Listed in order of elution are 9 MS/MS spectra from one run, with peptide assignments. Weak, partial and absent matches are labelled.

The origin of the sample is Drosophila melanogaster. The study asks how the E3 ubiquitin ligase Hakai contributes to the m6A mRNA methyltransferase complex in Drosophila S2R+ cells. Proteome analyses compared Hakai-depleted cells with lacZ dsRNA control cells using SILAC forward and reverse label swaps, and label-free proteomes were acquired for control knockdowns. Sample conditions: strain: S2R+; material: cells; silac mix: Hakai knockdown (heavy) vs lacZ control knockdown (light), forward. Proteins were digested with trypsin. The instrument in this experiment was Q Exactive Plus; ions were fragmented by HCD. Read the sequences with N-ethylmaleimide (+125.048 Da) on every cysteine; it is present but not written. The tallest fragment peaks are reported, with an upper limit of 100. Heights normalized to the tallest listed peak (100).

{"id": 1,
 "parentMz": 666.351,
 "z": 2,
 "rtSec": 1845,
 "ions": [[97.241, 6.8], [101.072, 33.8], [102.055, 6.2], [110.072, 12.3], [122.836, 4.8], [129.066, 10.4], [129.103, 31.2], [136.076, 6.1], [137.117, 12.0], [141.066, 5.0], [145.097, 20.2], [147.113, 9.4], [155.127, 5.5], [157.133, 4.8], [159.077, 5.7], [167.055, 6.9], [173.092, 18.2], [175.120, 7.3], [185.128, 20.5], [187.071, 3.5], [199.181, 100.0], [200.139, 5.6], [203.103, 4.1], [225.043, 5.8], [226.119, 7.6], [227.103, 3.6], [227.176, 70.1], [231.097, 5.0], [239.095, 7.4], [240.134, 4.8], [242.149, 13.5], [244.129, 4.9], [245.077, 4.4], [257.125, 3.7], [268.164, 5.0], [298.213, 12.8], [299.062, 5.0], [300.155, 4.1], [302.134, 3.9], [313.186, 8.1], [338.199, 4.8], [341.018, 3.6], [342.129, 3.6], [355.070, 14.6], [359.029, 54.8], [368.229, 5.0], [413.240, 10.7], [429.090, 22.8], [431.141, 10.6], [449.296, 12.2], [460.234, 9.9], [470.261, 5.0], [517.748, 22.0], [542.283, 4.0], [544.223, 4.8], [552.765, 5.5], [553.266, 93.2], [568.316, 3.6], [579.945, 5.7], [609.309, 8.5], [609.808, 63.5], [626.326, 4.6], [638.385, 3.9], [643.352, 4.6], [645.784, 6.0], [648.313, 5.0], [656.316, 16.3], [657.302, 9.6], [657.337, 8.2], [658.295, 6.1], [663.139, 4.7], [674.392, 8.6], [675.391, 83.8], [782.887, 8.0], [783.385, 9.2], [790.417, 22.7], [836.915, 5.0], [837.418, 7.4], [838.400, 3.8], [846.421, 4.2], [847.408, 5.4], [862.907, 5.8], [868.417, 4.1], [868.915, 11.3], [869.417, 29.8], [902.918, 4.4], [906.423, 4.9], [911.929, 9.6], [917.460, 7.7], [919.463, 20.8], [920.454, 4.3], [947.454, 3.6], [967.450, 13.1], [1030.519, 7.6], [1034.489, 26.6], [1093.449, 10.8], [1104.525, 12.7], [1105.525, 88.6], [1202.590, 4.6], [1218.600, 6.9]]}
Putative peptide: ILADEDPEK(+8.01)QR(+10.01) (confidence 99%)
Backbone bonds with an ion: 9 of 10; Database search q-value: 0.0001; Measured neutral mass: 1330.687 Da
Explained peaks:
a2: 199.181
y9++: 553.266
y9: 1105.525
y5: 675.391
b2: 227.176
y10++: 609.808
imm Q: 101.072
y8: 1034.489
y6: 790.417
y8++: 517.748
y7: 919.463
y1: 185.128
b3: 298.213
y3: 449.296
b4: 413.240
ADED internal: 431.141
y7++: 460.234
y2: 313.186
y10: 1218.600
imm E: 102.055
AD-CO internal: 159.077
y5++: 338.199
DE internal: 245.077
LAD internal: 300.155
b5: 542.283
EDP internal: 342.129
PE internal: 227.103
AD internal: 187.071

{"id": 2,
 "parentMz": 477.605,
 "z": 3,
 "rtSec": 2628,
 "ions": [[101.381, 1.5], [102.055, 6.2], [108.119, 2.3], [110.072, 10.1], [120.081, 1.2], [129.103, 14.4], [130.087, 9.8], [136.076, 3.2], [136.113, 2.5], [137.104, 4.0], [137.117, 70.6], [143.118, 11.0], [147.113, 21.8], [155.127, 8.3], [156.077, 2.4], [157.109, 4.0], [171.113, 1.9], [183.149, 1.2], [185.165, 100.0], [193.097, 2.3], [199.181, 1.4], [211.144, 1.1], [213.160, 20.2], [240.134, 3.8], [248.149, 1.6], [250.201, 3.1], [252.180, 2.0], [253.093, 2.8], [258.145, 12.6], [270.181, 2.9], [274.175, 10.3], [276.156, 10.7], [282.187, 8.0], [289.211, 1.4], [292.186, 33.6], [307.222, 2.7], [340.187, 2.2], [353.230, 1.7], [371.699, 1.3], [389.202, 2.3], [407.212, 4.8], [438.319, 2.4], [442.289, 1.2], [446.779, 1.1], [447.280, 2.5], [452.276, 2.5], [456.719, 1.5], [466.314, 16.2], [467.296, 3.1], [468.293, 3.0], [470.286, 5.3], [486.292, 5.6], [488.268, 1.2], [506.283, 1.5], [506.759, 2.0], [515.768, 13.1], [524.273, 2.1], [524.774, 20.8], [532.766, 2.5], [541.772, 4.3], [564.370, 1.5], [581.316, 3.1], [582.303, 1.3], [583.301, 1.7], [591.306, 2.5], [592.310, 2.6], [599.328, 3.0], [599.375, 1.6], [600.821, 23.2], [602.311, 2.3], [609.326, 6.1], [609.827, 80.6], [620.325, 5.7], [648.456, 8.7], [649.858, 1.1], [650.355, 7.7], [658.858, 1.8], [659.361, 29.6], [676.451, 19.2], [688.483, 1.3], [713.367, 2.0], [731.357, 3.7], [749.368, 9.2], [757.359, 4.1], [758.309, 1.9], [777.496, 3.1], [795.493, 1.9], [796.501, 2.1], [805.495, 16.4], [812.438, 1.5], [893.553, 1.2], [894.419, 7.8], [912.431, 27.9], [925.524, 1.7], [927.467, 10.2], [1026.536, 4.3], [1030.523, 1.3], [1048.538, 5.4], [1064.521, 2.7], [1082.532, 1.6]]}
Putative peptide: LVGLK(+8.01)YENVDHK(+8.01) (confidence 99%)
Backbone bonds with an ion: 11 of 11; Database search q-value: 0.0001; Taxon: Drosophila melanogaster; Measured neutral mass: 1429.793 Da
Explained peaks:
a2: 185.165
y10++: 609.827
y1-H2O: 137.117
y2: 292.186
y11++: 659.361
y7: 912.431
y10-H2O++: 600.821
y8++: 524.774
b2: 213.160
y8-H2O++: 515.768
GL-CO internal: 143.118
y2-H2O: 274.175
imm H: 110.072
y6: 749.368
y1: 155.127
y7-H2O: 894.419
y11-H2O++: 650.355
imm E: 102.055
y5: 620.325
y8: 1048.538
GLK(+8.01)Y internal: 470.286
y3: 407.212
y6-H2O: 731.357
imm Y: 136.076
y9++: 581.316
LK(+8.01) internal: 250.201
b3: 270.181
DH internal: 253.093
GLK(+8.01) internal: 307.222
y5-H2O: 602.311
y3-H2O: 389.202
GL internal: 171.113
b8: 925.524
y4: 506.283
y7++: 456.719
y8-H2O: 1030.523
y4-H2O: 488.268

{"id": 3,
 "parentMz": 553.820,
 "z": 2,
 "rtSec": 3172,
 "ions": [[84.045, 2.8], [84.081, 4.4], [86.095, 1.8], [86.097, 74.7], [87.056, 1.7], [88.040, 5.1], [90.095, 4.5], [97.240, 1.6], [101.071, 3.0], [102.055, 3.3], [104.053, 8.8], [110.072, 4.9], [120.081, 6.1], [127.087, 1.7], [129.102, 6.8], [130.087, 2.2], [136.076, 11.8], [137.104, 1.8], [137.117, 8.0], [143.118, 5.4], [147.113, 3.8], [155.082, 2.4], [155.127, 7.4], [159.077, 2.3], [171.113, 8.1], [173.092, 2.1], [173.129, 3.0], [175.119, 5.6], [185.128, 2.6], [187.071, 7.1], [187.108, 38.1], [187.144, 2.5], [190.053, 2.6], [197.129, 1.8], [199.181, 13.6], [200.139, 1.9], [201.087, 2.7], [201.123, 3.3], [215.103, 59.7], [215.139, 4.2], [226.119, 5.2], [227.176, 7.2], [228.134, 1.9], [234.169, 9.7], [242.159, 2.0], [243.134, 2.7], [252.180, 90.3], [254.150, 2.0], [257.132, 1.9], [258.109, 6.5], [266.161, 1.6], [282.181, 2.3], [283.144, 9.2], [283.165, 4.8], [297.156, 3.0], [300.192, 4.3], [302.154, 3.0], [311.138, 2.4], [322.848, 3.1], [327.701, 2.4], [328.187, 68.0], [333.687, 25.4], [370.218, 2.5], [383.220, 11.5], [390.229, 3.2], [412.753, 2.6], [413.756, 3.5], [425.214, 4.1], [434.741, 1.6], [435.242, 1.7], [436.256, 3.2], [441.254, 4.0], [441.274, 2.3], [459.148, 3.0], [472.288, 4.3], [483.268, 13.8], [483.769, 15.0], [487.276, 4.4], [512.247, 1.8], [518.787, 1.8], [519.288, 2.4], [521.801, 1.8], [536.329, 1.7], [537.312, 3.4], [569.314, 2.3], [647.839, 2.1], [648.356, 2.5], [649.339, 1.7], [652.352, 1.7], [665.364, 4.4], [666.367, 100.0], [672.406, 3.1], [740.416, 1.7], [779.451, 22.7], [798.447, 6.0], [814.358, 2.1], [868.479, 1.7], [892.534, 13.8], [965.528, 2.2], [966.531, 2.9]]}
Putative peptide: DVIIPQAQSK(+8.01) (confidence 99%)
Backbone bonds with an ion: 8 of 9; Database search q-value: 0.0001; Measured neutral mass: 1105.625 Da
Explained peaks:
y6: 666.367
imm L/I: 86.097
b3: 328.187
b2: 215.103
a2: 187.108
y6++: 333.687
y7: 779.451
y8: 892.534
II-CO internal: 199.181
y1-H2O: 137.117
y1: 155.127
II internal: 227.176
PQ internal: 226.119
a1: 88.040
a3: 300.192
PQAQ internal: 425.214
y4: 441.254
y7++: 390.229
imm Q: 101.071
PQA internal: 297.156
imm Q-NH3: 84.045
y6-H2O: 648.356
y3: 370.218
b4: 441.274
y5: 569.314
y2: 242.159
PQAQS internal: 512.247
y6-NH3: 649.339

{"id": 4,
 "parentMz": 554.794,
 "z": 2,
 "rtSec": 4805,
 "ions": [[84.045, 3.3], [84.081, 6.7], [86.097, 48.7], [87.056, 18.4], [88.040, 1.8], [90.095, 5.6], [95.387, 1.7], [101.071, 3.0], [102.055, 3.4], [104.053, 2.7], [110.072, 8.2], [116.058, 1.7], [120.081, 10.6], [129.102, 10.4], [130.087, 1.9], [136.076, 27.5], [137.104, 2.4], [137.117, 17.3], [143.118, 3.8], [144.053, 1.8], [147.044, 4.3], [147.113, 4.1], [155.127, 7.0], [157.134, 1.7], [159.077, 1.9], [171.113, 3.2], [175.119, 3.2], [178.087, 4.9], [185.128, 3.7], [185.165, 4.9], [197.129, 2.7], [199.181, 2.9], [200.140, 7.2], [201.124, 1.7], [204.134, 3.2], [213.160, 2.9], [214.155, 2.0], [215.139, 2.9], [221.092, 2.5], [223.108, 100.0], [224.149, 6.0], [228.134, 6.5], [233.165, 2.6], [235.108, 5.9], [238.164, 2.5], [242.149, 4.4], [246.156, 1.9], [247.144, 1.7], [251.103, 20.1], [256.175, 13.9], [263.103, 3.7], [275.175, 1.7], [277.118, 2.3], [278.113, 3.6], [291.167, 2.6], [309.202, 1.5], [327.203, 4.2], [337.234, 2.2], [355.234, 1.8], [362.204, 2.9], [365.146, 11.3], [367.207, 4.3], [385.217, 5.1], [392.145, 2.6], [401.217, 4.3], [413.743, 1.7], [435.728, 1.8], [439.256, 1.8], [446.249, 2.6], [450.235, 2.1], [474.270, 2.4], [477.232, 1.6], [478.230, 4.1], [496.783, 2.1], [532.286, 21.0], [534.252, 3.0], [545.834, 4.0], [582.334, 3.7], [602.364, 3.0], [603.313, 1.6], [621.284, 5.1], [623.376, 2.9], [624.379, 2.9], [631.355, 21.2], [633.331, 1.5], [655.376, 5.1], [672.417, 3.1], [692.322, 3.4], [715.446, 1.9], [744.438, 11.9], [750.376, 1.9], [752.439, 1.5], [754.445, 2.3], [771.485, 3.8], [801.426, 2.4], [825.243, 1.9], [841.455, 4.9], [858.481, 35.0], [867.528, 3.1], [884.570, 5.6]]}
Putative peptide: SYNLVFETK(+8.01) (confidence 99%)
Backbone bonds with an ion: 7 of 8; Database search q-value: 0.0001; Taxon: Drosophila melanogaster; Measured neutral mass: 1107.573 Da
Explained peaks:
a2: 223.108
imm L/I: 86.097
y7: 858.481
imm Y: 136.076
y5: 631.355
y4: 532.286
b2: 251.103
imm N: 87.056
y1-H2O: 137.117
y2: 256.175
y6: 744.438
b3: 365.146
imm F: 120.081
NL-CO internal: 200.140
y1: 155.127
NL internal: 228.134
y3: 385.217
LV-CO internal: 185.165
y7-NH3: 841.455
y3-H2O: 367.207
NLV internal: 327.203
b4: 478.230
YN internal: 278.113
imm E: 102.055
imm E-H2O: 84.045
LV internal: 213.160
y2-H2O: 238.164
NLVF internal: 474.270
FE internal: 277.118
a4: 450.235
VF internal: 247.144
VFET internal: 477.232

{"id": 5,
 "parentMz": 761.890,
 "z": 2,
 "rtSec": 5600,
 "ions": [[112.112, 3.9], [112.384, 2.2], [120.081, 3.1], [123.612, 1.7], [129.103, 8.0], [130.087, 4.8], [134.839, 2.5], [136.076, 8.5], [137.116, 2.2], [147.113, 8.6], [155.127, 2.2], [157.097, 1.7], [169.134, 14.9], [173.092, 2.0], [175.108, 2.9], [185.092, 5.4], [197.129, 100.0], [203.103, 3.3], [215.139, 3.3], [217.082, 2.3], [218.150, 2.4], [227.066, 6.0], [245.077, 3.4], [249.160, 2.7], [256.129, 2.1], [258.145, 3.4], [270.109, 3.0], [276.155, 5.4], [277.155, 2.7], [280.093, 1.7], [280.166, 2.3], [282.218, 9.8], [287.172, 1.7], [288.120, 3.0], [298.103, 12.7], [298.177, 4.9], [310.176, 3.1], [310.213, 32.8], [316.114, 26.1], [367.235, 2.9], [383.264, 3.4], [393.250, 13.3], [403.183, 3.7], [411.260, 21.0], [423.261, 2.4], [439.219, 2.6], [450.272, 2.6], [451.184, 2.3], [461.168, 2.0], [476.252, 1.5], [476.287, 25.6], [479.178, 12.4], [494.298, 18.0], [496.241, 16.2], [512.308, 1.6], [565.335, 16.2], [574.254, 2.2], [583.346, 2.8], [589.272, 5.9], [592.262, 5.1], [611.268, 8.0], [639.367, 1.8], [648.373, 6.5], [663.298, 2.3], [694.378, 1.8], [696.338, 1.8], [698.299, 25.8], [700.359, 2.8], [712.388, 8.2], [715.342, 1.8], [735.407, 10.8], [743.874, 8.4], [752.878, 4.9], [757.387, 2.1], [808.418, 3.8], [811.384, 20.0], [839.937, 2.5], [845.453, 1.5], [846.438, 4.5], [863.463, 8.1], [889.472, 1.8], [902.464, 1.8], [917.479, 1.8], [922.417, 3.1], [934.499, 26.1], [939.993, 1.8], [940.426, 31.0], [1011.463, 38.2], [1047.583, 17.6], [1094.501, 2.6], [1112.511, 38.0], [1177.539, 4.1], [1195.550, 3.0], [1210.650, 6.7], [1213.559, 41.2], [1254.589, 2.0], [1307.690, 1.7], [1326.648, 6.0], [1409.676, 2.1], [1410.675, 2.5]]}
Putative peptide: (+26.02)-LGITTAEISDGYEK (confidence 85%)
Backbone bonds with an ion: 12 of 13; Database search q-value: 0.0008; Taxon: Drosophila melanogaster; Measured neutral mass: 1521.765 Da
Explained peaks:
b2: 197.129
y11: 1213.559
y9: 1011.463
y10: 1112.511
b3: 310.213
y8: 940.426
y6: 698.299
b4: 411.260
y7: 811.384
b5-H2O: 494.298
y4: 496.241
b6-H2O: 565.335
a2: 169.134
b4-H2O: 393.250
a3: 282.218
y1: 147.113
imm Y: 136.076
b7: 712.388
y5: 611.268
y1-H2O: 129.103
y12: 1326.648
y2: 276.155
TT-H2O internal: 185.092
precursor-H2O++: 752.878
y1-NH3: 130.087
a1: 112.112
TTAE internal: 403.183
y2-H2O: 258.145
a4: 383.264
TT internal: 203.103
IT internal: 215.139
y8-H2O: 922.417
y11-H2O: 1195.550
TT-CO internal: 175.108
b6: 583.346
y10-H2O: 1094.501
y3: 439.219
TA internal: 173.092
b7-H2O: 694.378
b5: 512.308

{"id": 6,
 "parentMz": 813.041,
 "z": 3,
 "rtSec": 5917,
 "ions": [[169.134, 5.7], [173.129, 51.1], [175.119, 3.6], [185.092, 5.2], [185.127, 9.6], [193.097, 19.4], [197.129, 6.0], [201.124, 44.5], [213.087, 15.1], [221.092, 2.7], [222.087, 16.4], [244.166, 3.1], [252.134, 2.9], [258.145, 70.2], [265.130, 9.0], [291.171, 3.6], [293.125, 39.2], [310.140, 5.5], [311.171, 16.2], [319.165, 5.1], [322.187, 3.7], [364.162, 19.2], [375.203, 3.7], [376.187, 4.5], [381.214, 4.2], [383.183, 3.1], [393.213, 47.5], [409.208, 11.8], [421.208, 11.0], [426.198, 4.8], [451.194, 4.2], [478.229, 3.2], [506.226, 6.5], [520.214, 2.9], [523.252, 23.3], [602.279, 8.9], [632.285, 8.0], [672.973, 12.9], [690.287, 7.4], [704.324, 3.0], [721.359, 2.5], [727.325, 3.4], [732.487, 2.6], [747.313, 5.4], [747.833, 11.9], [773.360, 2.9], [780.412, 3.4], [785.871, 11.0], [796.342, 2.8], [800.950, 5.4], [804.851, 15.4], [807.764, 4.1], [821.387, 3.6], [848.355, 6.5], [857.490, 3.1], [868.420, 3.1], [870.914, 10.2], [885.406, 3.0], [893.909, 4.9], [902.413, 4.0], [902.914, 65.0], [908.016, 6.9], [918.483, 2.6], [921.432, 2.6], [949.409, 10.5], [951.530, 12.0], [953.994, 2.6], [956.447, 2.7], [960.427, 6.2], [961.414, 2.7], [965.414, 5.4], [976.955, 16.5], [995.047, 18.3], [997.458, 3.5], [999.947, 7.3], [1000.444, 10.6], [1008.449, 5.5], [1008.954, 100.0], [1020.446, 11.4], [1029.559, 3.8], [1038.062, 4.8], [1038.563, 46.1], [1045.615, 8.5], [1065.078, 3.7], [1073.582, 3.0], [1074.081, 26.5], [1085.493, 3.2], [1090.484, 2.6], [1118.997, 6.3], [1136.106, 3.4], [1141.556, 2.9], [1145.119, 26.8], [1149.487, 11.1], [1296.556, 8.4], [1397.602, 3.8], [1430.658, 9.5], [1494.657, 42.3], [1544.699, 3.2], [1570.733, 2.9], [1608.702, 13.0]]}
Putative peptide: SLGYPDPVNPTFEATTDM(+15.99)YHR(+10.01) (confidence 99%)
Backbone bonds with an ion: 17 of 20; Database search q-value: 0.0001; Taxon: Drosophila melanogaster; Measured neutral mass: 2436.101 Da
Explained peaks:
y17++: 1008.954
b3: 258.145
y15++: 902.914
a2: 173.129
a4: 393.213
b2: 201.124
y12: 1494.657
PDPVN internal: 523.252
GY-CO internal: 193.097
y17-CH4SO++: 976.955
PVN internal: 311.171
y13++: 804.851
PD internal: 213.087
y13: 1608.702
y12++: 747.833
PDPV internal: 409.208
y8: 1020.446
y9: 1149.487
b4: 421.208
y17-NH3++: 1000.444
y7: 949.409
y15-CH4SO++: 870.914
y1: 185.127
y12-CH4SO: 1430.658
y10: 1296.556
y4: 632.285
y17-H2O++: 999.947
y6: 848.355
y19++: 1118.997
y16++: 960.427
PV internal: 197.129
PV-CO internal: 169.134
PDP internal: 310.140
y5: 747.313
PD-CO internal: 185.092
y15-H2O++: 893.909
DPVN internal: 426.198
y11: 1397.602
y2: 322.187
y18+++: 727.325
y9-CH4SO: 1085.493
y13-CH4SO: 1544.699
y7-CH4SO: 885.406
b11: 1141.556
y13-NH3++: 796.342
y8-CH4SO: 956.447
GY internal: 221.092
y18++: 1090.484

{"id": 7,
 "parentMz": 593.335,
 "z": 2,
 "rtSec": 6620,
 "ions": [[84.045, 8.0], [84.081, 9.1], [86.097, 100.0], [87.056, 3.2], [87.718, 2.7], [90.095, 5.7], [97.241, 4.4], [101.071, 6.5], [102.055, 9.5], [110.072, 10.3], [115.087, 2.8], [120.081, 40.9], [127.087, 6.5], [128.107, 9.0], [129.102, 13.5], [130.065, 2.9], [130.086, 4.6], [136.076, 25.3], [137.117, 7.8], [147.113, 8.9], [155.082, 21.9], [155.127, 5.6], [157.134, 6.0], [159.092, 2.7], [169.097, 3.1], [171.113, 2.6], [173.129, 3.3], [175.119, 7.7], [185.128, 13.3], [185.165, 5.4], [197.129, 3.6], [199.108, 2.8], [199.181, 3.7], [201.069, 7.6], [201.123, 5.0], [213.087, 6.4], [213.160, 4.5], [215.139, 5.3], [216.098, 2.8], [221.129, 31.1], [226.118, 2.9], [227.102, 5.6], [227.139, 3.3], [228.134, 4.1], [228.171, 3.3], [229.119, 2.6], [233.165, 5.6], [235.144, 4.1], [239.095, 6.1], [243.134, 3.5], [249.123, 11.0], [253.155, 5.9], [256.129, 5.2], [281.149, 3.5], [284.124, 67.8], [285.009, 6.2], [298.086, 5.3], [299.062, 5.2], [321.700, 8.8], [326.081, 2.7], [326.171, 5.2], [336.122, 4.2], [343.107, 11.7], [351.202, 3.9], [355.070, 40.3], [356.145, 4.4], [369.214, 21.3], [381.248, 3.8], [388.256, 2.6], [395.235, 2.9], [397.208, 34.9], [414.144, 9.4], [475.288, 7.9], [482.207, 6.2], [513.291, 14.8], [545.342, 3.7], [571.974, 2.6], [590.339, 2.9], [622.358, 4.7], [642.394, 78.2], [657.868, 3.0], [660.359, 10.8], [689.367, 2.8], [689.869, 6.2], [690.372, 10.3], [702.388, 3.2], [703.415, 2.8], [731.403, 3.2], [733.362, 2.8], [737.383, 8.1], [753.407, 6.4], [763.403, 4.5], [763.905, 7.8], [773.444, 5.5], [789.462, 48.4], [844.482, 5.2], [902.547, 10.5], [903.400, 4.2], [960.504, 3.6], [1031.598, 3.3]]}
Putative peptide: (+26.02)-AGEIFPASVLR (confidence 80%)
Measured neutral mass: 1184.655 Da
Explained peaks:
imm L/I: 86.097
y6: 642.394
b3: 284.124
y7: 789.462
imm F: 120.081
b4: 397.208
b2: 155.082
a4: 369.214
y8: 902.547
imm E: 102.055
y6++: 321.700
imm E-H2O: 84.045
y1: 175.119
a2: 127.087
VL-CO internal: 185.165
EI-CO internal: 215.139
a3: 256.129
VL internal: 213.160
y5: 545.342
EI internal: 243.134
y9: 1031.598
PA internal: 169.097
y7++: 395.235

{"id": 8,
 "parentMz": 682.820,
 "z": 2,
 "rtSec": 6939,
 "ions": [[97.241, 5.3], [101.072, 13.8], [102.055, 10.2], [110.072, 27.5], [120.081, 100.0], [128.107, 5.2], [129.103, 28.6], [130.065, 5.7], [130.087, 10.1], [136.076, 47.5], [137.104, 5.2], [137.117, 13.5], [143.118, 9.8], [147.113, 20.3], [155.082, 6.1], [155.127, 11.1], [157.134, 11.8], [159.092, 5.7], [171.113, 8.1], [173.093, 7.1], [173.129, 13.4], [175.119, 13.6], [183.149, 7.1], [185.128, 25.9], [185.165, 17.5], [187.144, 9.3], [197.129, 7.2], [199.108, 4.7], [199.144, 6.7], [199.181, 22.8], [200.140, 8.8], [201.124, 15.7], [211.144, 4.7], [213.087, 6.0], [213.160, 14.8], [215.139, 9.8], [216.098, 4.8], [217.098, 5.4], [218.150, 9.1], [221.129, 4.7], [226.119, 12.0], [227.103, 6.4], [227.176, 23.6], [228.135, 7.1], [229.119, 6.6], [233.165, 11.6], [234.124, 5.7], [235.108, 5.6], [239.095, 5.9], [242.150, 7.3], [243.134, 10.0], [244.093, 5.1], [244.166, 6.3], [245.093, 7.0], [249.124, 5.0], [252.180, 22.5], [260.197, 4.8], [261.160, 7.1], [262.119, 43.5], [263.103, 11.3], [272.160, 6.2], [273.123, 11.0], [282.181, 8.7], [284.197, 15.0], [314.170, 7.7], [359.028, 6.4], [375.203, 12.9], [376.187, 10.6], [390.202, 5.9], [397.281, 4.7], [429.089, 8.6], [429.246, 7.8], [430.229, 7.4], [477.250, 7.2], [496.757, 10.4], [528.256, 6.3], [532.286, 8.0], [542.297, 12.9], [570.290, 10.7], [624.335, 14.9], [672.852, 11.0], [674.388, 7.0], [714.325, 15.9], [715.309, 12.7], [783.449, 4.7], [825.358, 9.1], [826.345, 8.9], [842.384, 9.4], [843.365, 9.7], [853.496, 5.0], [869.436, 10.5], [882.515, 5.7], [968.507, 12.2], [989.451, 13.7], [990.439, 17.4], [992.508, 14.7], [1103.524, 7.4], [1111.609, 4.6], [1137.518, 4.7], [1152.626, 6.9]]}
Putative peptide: FNLFQGCPN(+0.98)AK (confidence 75%); or FNLFQ(+0.98)GCPNAK (confidence 20%)
Same sequence; the site is what is uncertain.
Taxon: Drosophila melanogaster; Measured neutral mass: 1363.625 Da
Explained peaks for the leading candidate:
imm F: 120.081
b2: 262.119
y1-H2O: 129.103
y1: 147.113
y8: 990.439
y2-NH3: 201.124
imm Q: 101.072
b3: 375.203
y6: 715.309
y1-NH3: 130.087
y7: 843.365
y2: 218.150
y7-NH3: 826.345
y2-H2O: 200.140
y9: 1103.524
y4: 430.229
b2-NH3: 245.093
a2: 234.124

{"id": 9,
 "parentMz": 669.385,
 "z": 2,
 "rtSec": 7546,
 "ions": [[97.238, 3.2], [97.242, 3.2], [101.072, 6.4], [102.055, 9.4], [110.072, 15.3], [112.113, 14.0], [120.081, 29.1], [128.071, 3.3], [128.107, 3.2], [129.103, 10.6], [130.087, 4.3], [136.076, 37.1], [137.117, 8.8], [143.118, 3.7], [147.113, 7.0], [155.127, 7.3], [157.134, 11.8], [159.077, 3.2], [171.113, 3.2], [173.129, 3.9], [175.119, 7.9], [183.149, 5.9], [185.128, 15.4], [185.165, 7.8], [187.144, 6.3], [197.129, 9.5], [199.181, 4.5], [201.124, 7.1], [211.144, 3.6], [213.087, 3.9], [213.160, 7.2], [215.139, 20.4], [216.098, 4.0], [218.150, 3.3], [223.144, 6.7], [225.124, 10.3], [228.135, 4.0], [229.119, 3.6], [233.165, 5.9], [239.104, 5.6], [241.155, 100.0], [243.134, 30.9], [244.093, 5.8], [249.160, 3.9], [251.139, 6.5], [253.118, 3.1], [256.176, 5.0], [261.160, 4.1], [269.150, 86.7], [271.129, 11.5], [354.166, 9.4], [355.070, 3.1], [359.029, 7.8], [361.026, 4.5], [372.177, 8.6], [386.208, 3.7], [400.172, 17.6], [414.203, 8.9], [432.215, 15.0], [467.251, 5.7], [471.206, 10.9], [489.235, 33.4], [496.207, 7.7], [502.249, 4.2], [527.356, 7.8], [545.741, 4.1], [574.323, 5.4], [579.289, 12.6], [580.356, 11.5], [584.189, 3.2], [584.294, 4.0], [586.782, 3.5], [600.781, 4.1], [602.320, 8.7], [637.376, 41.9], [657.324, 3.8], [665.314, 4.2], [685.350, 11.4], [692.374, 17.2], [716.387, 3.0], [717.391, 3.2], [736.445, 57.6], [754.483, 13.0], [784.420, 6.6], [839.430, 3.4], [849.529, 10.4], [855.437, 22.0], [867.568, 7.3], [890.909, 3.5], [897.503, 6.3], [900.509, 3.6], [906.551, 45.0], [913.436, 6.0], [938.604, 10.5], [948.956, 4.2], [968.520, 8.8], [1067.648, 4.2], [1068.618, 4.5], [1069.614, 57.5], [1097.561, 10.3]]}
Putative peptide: (+42.01)-DLEAIVQPVIAK (confidence 35%)
Measured neutral mass: 1336.755 Da
Explained peaks:
a2: 243.134
b3: 400.172
y7: 754.483
b2: 271.129
b4: 471.206
y1-H2O: 129.103
y9: 938.604
imm E: 102.055
a3: 372.177
y5: 527.356
y8: 867.568
y2-NH3: 201.124
y1: 147.113
imm Q: 101.072
y1-NH3: 130.087
y10: 1067.648
b5: 584.294
y2: 218.150
b2-H2O: 253.118